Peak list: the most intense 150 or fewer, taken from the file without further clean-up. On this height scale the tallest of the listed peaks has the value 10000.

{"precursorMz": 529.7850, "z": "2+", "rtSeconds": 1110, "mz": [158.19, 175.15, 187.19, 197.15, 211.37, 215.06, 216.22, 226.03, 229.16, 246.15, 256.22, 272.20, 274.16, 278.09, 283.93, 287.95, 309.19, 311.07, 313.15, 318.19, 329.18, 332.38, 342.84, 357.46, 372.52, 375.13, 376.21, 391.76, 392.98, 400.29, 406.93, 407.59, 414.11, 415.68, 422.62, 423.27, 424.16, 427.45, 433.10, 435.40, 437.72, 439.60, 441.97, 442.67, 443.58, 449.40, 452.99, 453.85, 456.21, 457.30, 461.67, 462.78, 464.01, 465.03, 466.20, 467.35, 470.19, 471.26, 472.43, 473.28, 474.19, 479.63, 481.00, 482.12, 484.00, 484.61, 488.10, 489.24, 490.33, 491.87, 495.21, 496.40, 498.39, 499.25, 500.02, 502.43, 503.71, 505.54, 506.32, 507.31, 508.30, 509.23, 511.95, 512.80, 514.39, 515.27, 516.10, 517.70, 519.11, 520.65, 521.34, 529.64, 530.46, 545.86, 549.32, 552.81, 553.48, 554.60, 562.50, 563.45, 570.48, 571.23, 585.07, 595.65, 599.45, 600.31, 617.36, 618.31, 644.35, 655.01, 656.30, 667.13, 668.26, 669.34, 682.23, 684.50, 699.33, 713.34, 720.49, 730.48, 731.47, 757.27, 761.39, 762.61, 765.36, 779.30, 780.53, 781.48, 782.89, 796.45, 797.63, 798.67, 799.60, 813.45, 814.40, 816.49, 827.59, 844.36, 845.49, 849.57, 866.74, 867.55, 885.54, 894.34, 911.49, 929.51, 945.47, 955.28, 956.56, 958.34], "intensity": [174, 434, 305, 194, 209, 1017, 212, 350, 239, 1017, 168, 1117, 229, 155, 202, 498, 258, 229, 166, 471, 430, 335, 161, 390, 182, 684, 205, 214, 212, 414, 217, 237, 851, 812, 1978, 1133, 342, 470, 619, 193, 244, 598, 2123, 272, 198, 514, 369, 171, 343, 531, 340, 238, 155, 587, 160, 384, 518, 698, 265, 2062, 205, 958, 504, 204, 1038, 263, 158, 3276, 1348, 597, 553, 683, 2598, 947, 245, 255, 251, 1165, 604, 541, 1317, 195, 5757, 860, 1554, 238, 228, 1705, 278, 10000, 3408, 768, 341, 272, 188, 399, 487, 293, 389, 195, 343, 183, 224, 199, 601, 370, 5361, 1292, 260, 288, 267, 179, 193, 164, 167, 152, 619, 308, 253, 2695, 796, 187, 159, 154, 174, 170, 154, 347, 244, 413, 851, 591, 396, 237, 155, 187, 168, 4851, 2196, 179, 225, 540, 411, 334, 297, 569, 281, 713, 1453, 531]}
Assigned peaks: y1 +R = 175.15, y2 +A = 246.15, y3 +E = 375.13, y4 +N = 489.24, y5 +Q = 617.36, y6 +L = 730.48, y7 +N = 844.36, y7^2 = 422.62, y8 +T = 945.47, y8^2 = 473.28, b2 +LT = 215.06, b3 +N = 329.18, b7 = 813.45, y4-18 = 471.26, b3-18 = 311.07, a2 = 187.19, parent-18^2 = 520.65, y3 13C = 376.21, y4-18 13C = 472.43, y4 13C = 490.33, y5 13C = 618.31, y6 13C = 731.47, b7 13C = 814.40, y7 13C = 845.49
Best match: LTNLQNEAR
Conf.: 99%
PTMs: none
Calculated mass: 1057.5516 Da
Precursor mass error: +3.6 ppm
Bond coverage: 8 of 8
Protein: Ubiquitin-like domain-containing protein (Tb09.160.0370, Q38G04)
Location: 96-104
Species: Trypanosoma brucei
Stretches of unproven order: none

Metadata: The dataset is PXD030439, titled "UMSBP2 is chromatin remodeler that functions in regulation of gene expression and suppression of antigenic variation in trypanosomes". Biological source: Trypanosoma brucei. Experimental condition: material: cell lysate; treatment: affinity pull-down with TbUMSBP2 bait; extract: high-salt eluate, SDS-PAGE gel band, tryptic digest. The protein sample was treated with trypsin for digestion. Run on LTQ Orbitrap, fragmented with CID. Fragments were measured at unit resolution, so match them within 0.5 m/z.